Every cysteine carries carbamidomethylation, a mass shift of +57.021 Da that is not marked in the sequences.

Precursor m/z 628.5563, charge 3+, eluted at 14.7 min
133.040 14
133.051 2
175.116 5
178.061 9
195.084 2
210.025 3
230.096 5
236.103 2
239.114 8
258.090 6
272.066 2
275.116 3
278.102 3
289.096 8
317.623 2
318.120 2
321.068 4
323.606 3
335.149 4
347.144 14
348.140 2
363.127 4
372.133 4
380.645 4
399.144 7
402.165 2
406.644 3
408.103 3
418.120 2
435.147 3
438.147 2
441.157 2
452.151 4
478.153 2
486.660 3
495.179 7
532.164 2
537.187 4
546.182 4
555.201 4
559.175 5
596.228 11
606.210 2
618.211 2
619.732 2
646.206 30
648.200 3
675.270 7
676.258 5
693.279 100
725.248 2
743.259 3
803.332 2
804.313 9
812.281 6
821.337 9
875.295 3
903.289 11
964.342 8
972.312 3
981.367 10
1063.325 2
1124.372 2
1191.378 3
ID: THCCSPCCQPTCCR
Match confidence: confident, 99%
PTMs: only the fixed ones
Formula: C68H110N26O25S6
Calculated mass: 1882.6460 Da
Precursor error: +0.6 ppm
Explained intensity: 80%
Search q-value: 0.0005
Measured neutral mass: 1882.647 Da
Order taken from the database: T1-H2
Peak labels:
ion	m/z
y5	693.279
b5	646.206
y5(2+)	347.144
b7	903.289
y4	596.228
y7	981.367
y6-NH3	804.313
y6	821.337
y7-NH3	964.342
b2	239.114
int CQ	289.096
y5-H2O	675.270
y3	495.179
b3	399.144
int PC	258.090
b4	559.175
y5-NH3	676.258
y1	175.116
int PC-CO	230.096
b6(2+)	372.133
int PCCQ	546.182
b6-H2O(2+)	363.127
y2	335.149
int CC	321.068
b7(2+)	452.151
int CCS	408.103
b5(2+)	323.606
b9	1191.378
a7	875.295
b6	743.259
y3-NH3	478.153
b6-H2O	725.248
y9(2+)	619.732
y6-H2O	803.332
b8	1063.325
y8-NH3	1124.372
int PCC	418.120
y2-NH3	318.120
a5	618.211
b8(2+)	532.164
y6-H2O(2+)	402.165

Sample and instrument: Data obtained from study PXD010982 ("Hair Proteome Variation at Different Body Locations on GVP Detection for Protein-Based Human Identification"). Material from Homo sapiens was analysed. Experimental condition: material: hair. Enzymatic digestion was performed using trypsin. Fragment spectra were generated by HCD and measured on Q Exactive.